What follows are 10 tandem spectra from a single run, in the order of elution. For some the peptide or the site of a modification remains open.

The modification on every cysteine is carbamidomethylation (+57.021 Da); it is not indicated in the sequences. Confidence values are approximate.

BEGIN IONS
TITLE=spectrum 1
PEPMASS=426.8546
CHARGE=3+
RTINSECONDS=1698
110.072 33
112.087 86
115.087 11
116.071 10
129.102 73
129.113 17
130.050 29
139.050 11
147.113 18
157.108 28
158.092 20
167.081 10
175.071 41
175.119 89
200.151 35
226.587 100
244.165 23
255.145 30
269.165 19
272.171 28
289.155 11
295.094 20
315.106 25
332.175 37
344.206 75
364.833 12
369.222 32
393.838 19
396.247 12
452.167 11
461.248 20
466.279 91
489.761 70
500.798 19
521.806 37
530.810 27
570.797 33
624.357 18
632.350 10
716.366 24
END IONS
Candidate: DSGS[Phospho]DLSHRPK
Conf.: very high
Error: +1.4 ppm
Share of listed intensity explained: 34%
Protein match: Histone acetyltransferase KAT7 (KAT7, O95251)
Species: Homo sapiens
Order not fixed by the main ion series: D1-D5, H8-R9
Identified fragments: [(112.09, "imm R-NH3"), (129.10, "y1-H2O"), (489.76, "y9-H3PO4^2+"), (175.07, "a2"), (110.07, "imm H"), (369.22, "y6^2+"), (244.17, "y2"), (461.25, "y8-H3PO4^2+"), (269.17, "y4^2+"), (624.36, "y5"), (147.11, "y1"), (129.11, "imm R")]

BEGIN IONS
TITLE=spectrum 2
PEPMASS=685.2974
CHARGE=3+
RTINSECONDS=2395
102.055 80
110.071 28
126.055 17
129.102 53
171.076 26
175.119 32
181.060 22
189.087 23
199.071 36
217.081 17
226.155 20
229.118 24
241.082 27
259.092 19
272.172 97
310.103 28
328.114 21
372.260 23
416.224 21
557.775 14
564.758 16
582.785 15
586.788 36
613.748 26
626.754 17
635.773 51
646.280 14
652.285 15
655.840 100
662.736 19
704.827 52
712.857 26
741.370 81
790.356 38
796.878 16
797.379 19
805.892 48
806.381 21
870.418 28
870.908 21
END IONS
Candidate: ESEEGNPVRGSEEDS[Phospho]PKK
Conf.: moderate
Next best: ESEEGNPVRGS[Phospho]EEDSPKK - very low
These differ only in where the modification sits.
Protein match: 17S U2 SnRNP complex component HTATSF1 (HTATSF1, O43719)
Species: Homo sapiens
Identified fragments, assuming the first: [(655.84, "y12-H3PO4^2+"), (741.37, "y14-H3PO4^2+"), (102.06, "a1"), (129.10, "y1-H2O"), (704.83, "y12^2+"), (805.89, "y15-H3PO4^2+"), (790.36, "y14^2+"), (199.07, "b2-H2O"), (870.42, "y16-H3PO4^2+"), (241.08, "int(EE-H2O)"), (712.86, "y13-H3PO4^2+"), (372.26, "y3"), (189.09, "a2"), (328.11, "b3-H2O"), (226.16, "int(PK)"), (259.09, "int(EE)"), (217.08, "b2"), (557.78, "y10-H3PO4^2+")]

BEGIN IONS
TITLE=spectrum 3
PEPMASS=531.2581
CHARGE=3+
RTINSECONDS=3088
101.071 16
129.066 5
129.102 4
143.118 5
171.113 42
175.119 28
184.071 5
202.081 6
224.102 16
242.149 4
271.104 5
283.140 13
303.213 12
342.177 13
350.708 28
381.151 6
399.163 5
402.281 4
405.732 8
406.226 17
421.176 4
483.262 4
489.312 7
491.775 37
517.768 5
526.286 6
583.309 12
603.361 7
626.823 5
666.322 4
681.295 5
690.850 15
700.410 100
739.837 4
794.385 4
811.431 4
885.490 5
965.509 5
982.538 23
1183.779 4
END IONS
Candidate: LGASNS[Phospho]PGQPNSVKR
Conf.: very high
Error: +0.6 ppm
Share of listed intensity explained: 87%
Protein match: RNA-binding protein 25 (RBM25, P49756)
Species: Homo sapiens
Order not fixed by the main ion series: S4-S6, G8-Q9
Identified fragments: [(700.41, "y6"), (171.11, "b2"), (491.78, "y9^2+"), (175.12, "y1"), (350.71, "y6^2+"), (982.54, "y9"), (406.23, "y7-NH3^2+"), (101.07, "imm Q"), (690.85, "y14-H3PO4^2+"), (283.14, "int(PGQ)"), (583.31, "y11-H3PO4^2+"), (303.21, "y2"), (405.73, "y7-H2O^2+"), (489.31, "y4"), (603.36, "y5"), (526.29, "y10-H3PO4^2+"), (202.08, "int(SN)"), (626.82, "y12-H3PO4^2+"), (143.12, "a2"), (885.49, "y8"), (965.51, "y9-NH3"), (184.07, "int(SN-H2O)"), (129.07, "int(GA)"), (811.43, "y7-NH3"), (666.32, "b8-H3PO4"), (794.39, "b9-H3PO4"), (483.26, "y9-NH3^2+"), (739.84, "y14^2+"), (242.15, "b3"), (402.28, "y3")]

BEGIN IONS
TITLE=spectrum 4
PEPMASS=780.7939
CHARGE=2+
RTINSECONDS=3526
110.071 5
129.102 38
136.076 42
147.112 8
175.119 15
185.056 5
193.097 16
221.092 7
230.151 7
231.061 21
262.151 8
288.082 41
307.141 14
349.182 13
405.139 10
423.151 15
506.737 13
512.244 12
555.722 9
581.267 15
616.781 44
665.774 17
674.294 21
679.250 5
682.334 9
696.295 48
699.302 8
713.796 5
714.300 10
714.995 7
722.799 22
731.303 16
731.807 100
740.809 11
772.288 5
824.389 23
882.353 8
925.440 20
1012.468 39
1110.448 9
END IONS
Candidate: DDGYSTKDS[Phospho]YSSR
Conf.: very high
Error: -2.9 ppm
Share of listed intensity explained: 77%
Order not fixed by the main ion series: S5-D8
Identified fragments: [(731.81, "prec-H3PO4^2+"), (696.30, "y6-H3PO4"), (616.78, "y11-H3PO4^2+"), (136.08, "imm Y"), (288.08, "b3"), (1012.47, "y9-H3PO4"), (824.39, "y7-H3PO4"), (674.29, "y12-H3PO4^2+"), (231.06, "b2"), (925.44, "y8-H3PO4"), (665.77, "y11^2+"), (193.10, "int(GY-CO)"), (423.15, "int(DGYS)"), (175.12, "y1"), (581.27, "y5-H3PO4"), (506.74, "y9-H3PO4^2+"), (349.18, "y3"), (512.24, "y4"), (555.72, "y9^2+"), (1110.45, "y9"), (882.35, "b8"), (262.15, "y2"), (230.15, "int(TK)"), (221.09, "int(GY)"), (772.29, "prec-NH3^2+"), (679.25, "y5")]

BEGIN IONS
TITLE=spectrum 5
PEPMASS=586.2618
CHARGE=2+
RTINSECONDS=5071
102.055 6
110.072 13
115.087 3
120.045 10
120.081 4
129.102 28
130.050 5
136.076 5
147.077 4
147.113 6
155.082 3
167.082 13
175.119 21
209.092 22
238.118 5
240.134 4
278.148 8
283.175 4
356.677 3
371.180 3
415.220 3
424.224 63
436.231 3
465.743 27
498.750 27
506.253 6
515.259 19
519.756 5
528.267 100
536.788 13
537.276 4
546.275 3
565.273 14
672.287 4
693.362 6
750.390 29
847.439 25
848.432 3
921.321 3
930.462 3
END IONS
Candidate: [Acetyl]-TT[Phospho]PGKENFR
Conf.: very high
Error: +1.7 ppm
Share of listed intensity explained: 39%
Protein match: Importin subunit alpha-5 (KPNA1, P52294)
Species: Homo sapiens
Order not fixed by the main ion series: T1-T2, N7-F8
Identified fragments: [(424.22, "y7^2+"), (750.39, "y6"), (465.74, "y8-H3PO4^2+"), (847.44, "y7"), (175.12, "y1"), (565.27, "y4"), (102.06, "imm E"), (693.36, "y5"), (120.08, "imm F"), (537.28, "prec-H3PO4^2+"), (283.18, "int(PGK)"), (436.23, "y3"), (415.22, "y7-H2O^2+")]

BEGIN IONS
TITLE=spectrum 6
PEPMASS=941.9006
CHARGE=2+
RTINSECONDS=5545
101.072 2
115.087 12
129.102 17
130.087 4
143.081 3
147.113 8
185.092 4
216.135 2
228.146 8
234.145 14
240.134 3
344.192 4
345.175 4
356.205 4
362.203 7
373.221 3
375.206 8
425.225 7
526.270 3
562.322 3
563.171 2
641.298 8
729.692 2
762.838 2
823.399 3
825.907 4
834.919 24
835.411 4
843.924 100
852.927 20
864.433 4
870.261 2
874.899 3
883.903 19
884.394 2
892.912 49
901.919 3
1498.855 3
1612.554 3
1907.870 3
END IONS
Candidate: RAQS[Phospho]TDS[Phospho]LGTSGSLQSK
Conf.: moderate
Next best: RAQST[Phospho]DS[Phospho]LGTSGSLQSK - very low; RAQS[Phospho]TDSLGTS[Phospho]GSLQSK - very low
These differ only in where the modification sits.
Protein match: Rab GTPase-binding effector protein 1 (RABEP1, Q15276)
Species: Homo sapiens
Identified fragments, assuming the first: [(892.91, "prec-H3PO4^2+"), (129.10, "y1-H2O"), (234.15, "y2"), (147.11, "y1"), (641.30, "b6-H3PO4"), (228.15, "b2"), (362.20, "y3"), (425.23, "b4-H3PO4"), (356.21, "b3"), (344.19, "y3-H2O"), (130.09, "y1-NH3"), (345.18, "y3-NH3"), (526.27, "b5-H3PO4"), (562.32, "y5"), (216.14, "y2-H2O"), (101.07, "imm Q")]

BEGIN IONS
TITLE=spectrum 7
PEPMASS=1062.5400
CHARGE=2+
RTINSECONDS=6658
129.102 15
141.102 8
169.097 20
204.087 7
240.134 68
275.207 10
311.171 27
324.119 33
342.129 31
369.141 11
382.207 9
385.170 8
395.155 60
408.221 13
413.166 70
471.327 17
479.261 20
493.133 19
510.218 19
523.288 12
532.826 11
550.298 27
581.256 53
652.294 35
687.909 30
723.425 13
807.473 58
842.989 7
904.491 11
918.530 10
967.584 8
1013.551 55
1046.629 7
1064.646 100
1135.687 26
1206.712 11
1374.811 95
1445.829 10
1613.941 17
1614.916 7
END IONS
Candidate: [Acetyl]-S[Phospho]ETAPAAPAAAPPAEKAPVKK
Conf.: high
Next best: [Acetyl]-SET[Phospho]APAAPAAAPPAEKAPVKK - very low
These differ only in where the modification sits.
Error: -0.4 ppm
Share of listed intensity explained: 83%
Protein match: Histone H1.2 (H1-2, P16403)
Species: Homo sapiens
Order not fixed by the main ion series: S1-T3, P5-A6, P8-A9, P13-A17, P18-V19
Identified fragments, assuming the first: [(1064.65, "y10"), (1374.81, "y14"), (413.17, "b4-H3PO4"), (240.13, "int(APA)"), (807.47, "y17^2+"), (1013.55, "prec-H3PO4^2+"), (581.26, "b6-H3PO4"), (652.29, "b7-H3PO4"), (342.13, "b3-H3PO4"), (687.91, "y14^2+"), (311.17, "int(APAA)"), (1135.69, "y11"), (169.10, "int(AP)"), (479.26, "int(PAAPAA)"), (493.13, "b4-H2O"), (510.22, "b5-H3PO4"), (471.33, "y4"), (1613.94, "y17"), (129.10, "y1-H2O"), (408.22, "int(PAAPA)"), (723.43, "y15^2+"), (523.29, "int(PPAEK)"), (1206.71, "y12"), (532.83, "y10^2+"), (1445.83, "y15"), (275.21, "y2"), (141.10, "int(AP-CO)"), (967.58, "y9"), (842.99, "y18^2+"), (1046.63, "y10-H2O")]

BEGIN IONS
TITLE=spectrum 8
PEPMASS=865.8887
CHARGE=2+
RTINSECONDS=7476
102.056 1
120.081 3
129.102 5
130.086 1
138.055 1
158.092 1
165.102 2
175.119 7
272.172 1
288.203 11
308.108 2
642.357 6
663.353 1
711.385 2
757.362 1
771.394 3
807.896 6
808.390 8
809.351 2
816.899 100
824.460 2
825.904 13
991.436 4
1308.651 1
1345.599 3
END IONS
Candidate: FCSNSGRLS[Phospho]GPAELR
Conf.: high
Error: +1.2 ppm
Share of listed intensity explained: 76%
Protein match: Melanoma inhibitory activity protein 2 (MIA2, Q96PC5)
Species: Homo sapiens
Order not fixed by the main ion series: F1-C2, S3-S9, G10-E13
Identified fragments: [(816.90, "prec-H3PO4^2+"), (288.20, "y2"), (175.12, "y1"), (642.36, "y6"), (991.44, "b9-H3PO4"), (1345.60, "b13-H3PO4"), (120.08, "imm F"), (308.11, "b2"), (711.39, "y7-H3PO4"), (824.46, "y8-H3PO4"), (663.35, "y13-H3PO4^2+"), (158.09, "y1-NH3"), (102.06, "imm E")]

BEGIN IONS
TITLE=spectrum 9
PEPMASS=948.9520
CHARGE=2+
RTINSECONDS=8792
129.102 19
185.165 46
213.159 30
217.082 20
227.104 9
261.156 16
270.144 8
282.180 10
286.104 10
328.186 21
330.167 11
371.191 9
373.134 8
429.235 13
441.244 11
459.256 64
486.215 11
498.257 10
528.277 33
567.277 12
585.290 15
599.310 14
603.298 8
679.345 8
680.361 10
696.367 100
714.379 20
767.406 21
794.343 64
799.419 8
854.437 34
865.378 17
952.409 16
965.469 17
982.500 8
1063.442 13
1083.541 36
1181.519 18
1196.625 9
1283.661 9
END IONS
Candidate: VLDTSSLTQSAPAS[Phospho]PTNK
Conf.: very high
Error: +0.9 ppm
Share of listed intensity explained: 84%
Protein match: Regulatory-associated protein of mTOR (RPTOR, Q8N122)
Species: Homo sapiens
Order not fixed by the main ion series: V1-L2, T8-Q9, P12-S14, P15-T16, N17-K18
Identified fragments: [(696.37, "y7-H3PO4"), (459.26, "y4"), (794.34, "y7"), (185.17, "a2"), (1083.54, "y11-H3PO4"), (854.44, "y9-H3PO4"), (528.28, "y5-H3PO4"), (213.16, "b2"), (767.41, "y8-H3PO4"), (328.19, "b3"), (217.08, "int(DT)"), (129.10, "y1-H2O"), (1181.52, "y11"), (865.38, "y8"), (261.16, "y2"), (952.41, "y9"), (585.29, "b6-H2O"), (599.31, "y6-H3PO4"), (429.24, "b4"), (1063.44, "y10-NH3"), (330.17, "int(LDT)"), (441.24, "y4-H2O"), (498.26, "b5-H2O"), (1283.66, "y13-H3PO4"), (1196.63, "y12-H3PO4"), (799.42, "b8-H2O"), (603.30, "b6"), (982.50, "y10-H3PO4")]

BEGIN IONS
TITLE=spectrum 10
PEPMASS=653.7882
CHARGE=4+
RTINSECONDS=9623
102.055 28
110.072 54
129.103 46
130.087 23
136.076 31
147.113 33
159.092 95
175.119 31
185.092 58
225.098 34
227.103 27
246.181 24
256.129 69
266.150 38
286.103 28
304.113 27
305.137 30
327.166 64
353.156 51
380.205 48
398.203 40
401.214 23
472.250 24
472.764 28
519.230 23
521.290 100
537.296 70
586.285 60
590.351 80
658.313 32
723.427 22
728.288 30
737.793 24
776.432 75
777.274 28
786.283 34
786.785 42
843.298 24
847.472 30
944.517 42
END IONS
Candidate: HSQPS[Phospho]PEPHS[Phospho]PTEPPAWGSSIVK
Conf.: high
Next best: HSQPS[Phospho]PEPHSPT[Phospho]EPPAWGSSIVK - very low
These differ only in where the modification sits.
Error: +3.5 ppm
Share of listed intensity explained: 60%
Protein match: DENN domain-containing protein 4C (DENND4C, Q5VZ89)
Species: Homo sapiens
Order not fixed by the main ion series: H1-S2, P4-E7, P8-E13, G18-I21
Identified fragments, assuming the first: [(521.29, "y10^2+"), (159.09, "imm W"), (590.35, "y6"), (776.43, "y7"), (110.07, "imm H"), (353.16, "b3"), (380.21, "y7-NH3^2+"), (129.10, "y1-H2O"), (786.79, "b13^2+ M+1"), (944.52, "y9"), (266.15, "int(PPA)"), (225.10, "b2"), (786.28, "b13^2+"), (147.11, "y1"), (847.47, "y8"), (472.76, "y9^2+"), (777.27, "b13-H2O^2+"), (102.06, "imm E"), (227.10, "int(PE)"), (246.18, "y2"), (843.30, "b7"), (130.09, "y1-NH3"), (519.23, "b5-H3PO4")]

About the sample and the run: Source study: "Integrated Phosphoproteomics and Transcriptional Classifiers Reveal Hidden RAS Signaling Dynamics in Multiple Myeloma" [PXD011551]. The biological material was derived from Homo sapiens. The peptides result from digestion with trypsin. MS instrument: Q Exactive Plus | fragmentation: HCD.